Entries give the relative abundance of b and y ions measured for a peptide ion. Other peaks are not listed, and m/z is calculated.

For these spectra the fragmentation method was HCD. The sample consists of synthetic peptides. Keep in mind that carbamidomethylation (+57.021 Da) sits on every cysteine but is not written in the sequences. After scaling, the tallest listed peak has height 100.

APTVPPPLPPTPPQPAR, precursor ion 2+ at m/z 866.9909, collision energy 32
    169.097   16 b2
    175.119   21 y1
    246.156   2 y2
    270.145   41 b3
    343.209   6 y3
    369.213   27 b4
    432.240   4 y8^2
    466.266   3 b5
    480.767   43 y9^2
    563.319   1 b6
    585.835   5 y11^2
    634.362   92 y12^2
    665.373   7 y6
    682.888   100 y13^2
    732.422   3 y14^2
    766.421   4 y7
    773.456   2 b8
    863.473   7 y8
    960.526   58 y9
    967.561   1 b10
    1073.610   3 y10
    1165.662   1 b12
    1170.663   24 y11
    1267.716   38 y12
    1364.769   88 y13

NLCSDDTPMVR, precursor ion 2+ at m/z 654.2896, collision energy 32
    175.119   33 y1
    228.134   46 b2
    274.187   6 y2
    302.168   1 y5^2
    388.165   18 b3
    405.228   6 y3
    460.711   1 y8^2
    475.197   1 b4
    502.281   45 y4
    540.726   10 y9^2
    597.268   5 y10^2
    603.328   60 y5
    718.355   29 y6
    806.299   1 b7
    833.382   35 y7
    920.414   100 y8
    1080.445   96 y9

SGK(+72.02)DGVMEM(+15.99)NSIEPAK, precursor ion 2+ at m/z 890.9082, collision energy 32
    147.113   30 y1
    315.203   100 y3
    345.177   64 b3
    444.245   42 y4
    453.223   2 y8^2
    460.204   37 b4
    517.225   14 b5
    557.329   7 y5
    583.265   4 y10^2
    616.294   15 b6
    644.361   11 y6
    661.310   1 y12^2
    747.334   5 b7
    758.404   16 y7
    818.881   2 y14^2
    905.440   12 y8
    1023.412   4 b9
    1034.482   13 y9
    1137.455   3 b10
    1165.523   34 y10
    1264.591   6 y11
    1321.613   10 y12
    1436.640   12 y13
    1466.614   1 b13

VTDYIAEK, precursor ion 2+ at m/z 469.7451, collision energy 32
    147.113   43 y1
    201.123   49 b2
    276.155   17 y2
    316.150   7 b3
    347.193   55 y3
    369.687   2 y6^2
    460.277   23 y4
    479.214   3 b4
    592.298   1 b5
    623.340   35 y5
    663.335   1 b6
    738.367   95 y6
    792.377   5 b7
    839.415   100 y7

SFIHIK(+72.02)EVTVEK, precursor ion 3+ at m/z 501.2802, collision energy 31
    147.113   68 y1
    235.108   84 b2
    238.639   1 y4^2
    243.129   20 b4^2
    276.155   42 y2
    288.174   9 y5^2
    348.192   6 b3
    375.224   42 y3
    399.729   3 b6^2
    452.753   5 y7^2
    464.250   6 b7^2
    476.271   46 y4
    485.251   9 b4
    509.295   7 y8^2
    575.340   55 y5
    577.824   76 y9^2
    598.335   14 b5
    634.366   100 y10^2
    704.383   48 y6
    707.901   23 y11^2
    798.451   13 b6
    904.499   24 y7
    927.493   20 b7
    1017.583   47 y8
    1026.562   3 b8
    1127.609   1 b9
    1154.642   1 y9

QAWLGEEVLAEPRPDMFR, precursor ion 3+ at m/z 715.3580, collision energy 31
    175.119   6 y1
    200.103   18 b2
    322.187   1 y2
    386.182   20 b3
    453.228   15 y3
    459.734   22 y7^2
    499.266   1 b4
    559.774   4 y9^2
    568.255   1 y4
    616.316   6 y10^2
    665.308   2 y5
    665.850   4 y11^2
    730.372   16 y12^2
    794.893   10 y13^2
    814.373   3 b7
    821.409   1 y6
    823.404   100 y14^2
    879.946   28 y15^2
    913.441   1 b8
    918.461   8 y7
    972.985   34 y16^2
    985.477   2 b17^2
    1008.504   6 y17^2
    1118.541   1 y9

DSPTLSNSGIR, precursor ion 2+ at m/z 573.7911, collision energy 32
    175.119   29 y1
    203.066   10 b2
    288.203   2 y2
    300.119   1 b3
    345.224   7 y3
    373.711   1 y7^2
    401.167   10 b4
    432.257   10 y4
    472.762   100 y9^2
    514.251   3 b5
    546.299   21 y5
    601.283   4 b6
    633.331   79 y6
    715.326   1 b7
    746.416   47 y7
    847.463   53 y8
    944.516   28 y9

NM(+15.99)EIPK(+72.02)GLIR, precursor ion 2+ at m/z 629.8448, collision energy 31
    175.119   21 y1
    262.086   34 b2
    288.203   7 y2
    378.242   13 y6^2
    391.128   33 b3
    401.194   1 b6^2
    401.287   1 y3
    434.784   4 y7^2
    458.309   4 y4
    486.247   1 b8^2
    504.212   7 b4
    572.823   2 y9^2
    658.425   4 y5
    755.477   100 y6
    801.381   1 b6
    858.403   1 b7
    868.561   18 y7
    971.487   1 b8
    997.604   32 y8

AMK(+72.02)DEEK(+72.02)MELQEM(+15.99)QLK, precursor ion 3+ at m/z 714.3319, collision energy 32
    147.113   100 y1
    203.085   19 b2
    260.197   33 y2
    324.139   5 b5^2
    388.255   8 y3
    396.700   9 y6^2
    403.201   47 b3
    453.242   6 y7^2
    488.718   16 b7^2
    518.228   31 b4
    535.291   34 y4
    647.271   15 b5
    664.333   74 y5
    675.302   4 b10^2
    776.313   67 b6
    792.392   84 y6
    869.897   5 y13^2
    905.476   48 y7
    976.429   46 b7
    1034.519   46 y8
    1107.470   12 b8
    1165.559   5 y9
    1236.512   6 b9

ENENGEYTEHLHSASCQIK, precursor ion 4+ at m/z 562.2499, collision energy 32
    147.113   28 y1
    244.093   12 b2
    260.197   4 y2
    388.255   3 y3
    394.201   2 y10^3
    397.197   2 y7^2
    437.215   1 y11^3
    465.727   4 y8^2
    470.898   9 y12^3
    485.204   1 b12^3
    522.269   3 y9^2
    525.252   32 y13^3
    544.200   2 b5
    548.286   4 y4
    587.274   17 y15^3
    590.798   17 y10^2
    635.318   12 y5
    655.320   15 y11^2
    668.302   2 y17^3
    673.242   2 b6
    705.843   39 y12^2
    706.355   41 y6
    727.303   1 b12^2
    787.375   42 y13^2
    793.387   21 y7
    806.337   1 b14^2
    851.896   2 y14^2
    880.407   100 y15^2
    930.446   10 y8
    937.429   2 y16^2
    1043.530   10 y9
    1180.589   3 y10

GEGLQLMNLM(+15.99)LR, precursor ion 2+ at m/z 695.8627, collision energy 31
    175.119   100 y1
    187.071   41 b2
    244.093   98 b3
    288.203   14 y2
    357.177   14 b4
    435.238   18 y3
    548.323   15 y4
    574.320   7 y9^2
    598.320   20 b6
    662.365   68 y5
    793.406   59 y6
    906.490   59 y7
    956.487   2 b9
    1034.549   66 y8
    1147.633   3 y9